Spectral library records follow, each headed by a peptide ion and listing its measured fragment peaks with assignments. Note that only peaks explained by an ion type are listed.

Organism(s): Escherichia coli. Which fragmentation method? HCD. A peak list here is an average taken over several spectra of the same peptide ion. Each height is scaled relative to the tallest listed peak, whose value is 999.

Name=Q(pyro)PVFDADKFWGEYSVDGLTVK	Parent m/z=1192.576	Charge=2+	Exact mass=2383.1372
120.081 <268> imm. F
129.102 <415> y1-H2O
130.086 <249> y1-NH3
136.076 <220> imm. Y
147.113 <412> y1
246.181 <358> y2
280.166 <348> a3
308.160 <138> b3
347.229 <539> y3
362.171 <225> internal VFD
427.234 <223> a4
449.165 <279> internal FDAD
455.227 <217> b4
460.315 <109> y4
517.334 <999> y5
570.254 <801> b5
632.361 <378> y6
641.294 <223> b6
731.429 <126> y7
783.842 <94> b13++
814.914 <167> y14++
815.425 <215> y14++ iso1
818.474 <354> y8
872.437 <109> y15++
884.432 <95> b8
907.952 <371> y16++
981.526 <354> y9
1003.482 <127> a9
1013.473 <218> b9-H2O
1031.487 <428> b9
1110.559 <109> y10
1111.548 <103> y10 iso1
1167.590 <784> y11
1183.584 <487> precursor-H2O++
1184.069 <675> precursor-NH3++
1217.578 <304> b10
1218.562 <242> b10 iso1
1353.664 <684> y12
1403.627 <162> b12
1500.723 <418> y13
Posterior probability: 0.99